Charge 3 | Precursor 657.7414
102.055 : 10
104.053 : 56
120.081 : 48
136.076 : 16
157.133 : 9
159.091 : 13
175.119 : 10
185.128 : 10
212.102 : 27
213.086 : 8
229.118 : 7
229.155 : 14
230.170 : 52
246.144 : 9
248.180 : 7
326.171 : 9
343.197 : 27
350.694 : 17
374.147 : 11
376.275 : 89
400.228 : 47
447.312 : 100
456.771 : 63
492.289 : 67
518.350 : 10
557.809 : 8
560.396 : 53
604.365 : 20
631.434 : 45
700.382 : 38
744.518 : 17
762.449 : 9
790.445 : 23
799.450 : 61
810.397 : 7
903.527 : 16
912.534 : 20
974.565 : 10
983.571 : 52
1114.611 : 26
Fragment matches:
104.053  imm. M
157.133  internal LA-CO
185.128  internal LA
230.170  tag ion
376.275  y1
447.312  y2
560.396  y3
631.434  y4
700.382  b4
744.518  y5
799.450  b5
912.534  b6
983.571  b7
1114.611  b8
Plausible peptides:
- (+229.16)-INQDVLAMLLALAK(+229.16) | 0.99
PTMs: a TMT 6/10/11-plex tag on the N-terminus and a TMT 6/10/11-plex tag on K14
Chemical formula: C84[13C]8H161N19[15N]2O23S
Precursor error: +1.0 ppm
Bonds covered: 10 of 13
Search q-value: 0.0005
Taxon: Oreochromis niloticus
Precursor neutral mass: 1970.202 Da
Peptide ends: one end was not made by the enzyme

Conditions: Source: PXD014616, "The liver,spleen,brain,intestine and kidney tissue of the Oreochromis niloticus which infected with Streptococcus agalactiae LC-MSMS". Sample from Oreochromis niloticus niloticus. Digested with trypsin. MS instrument: Q Exactive | fragmentation: HCD.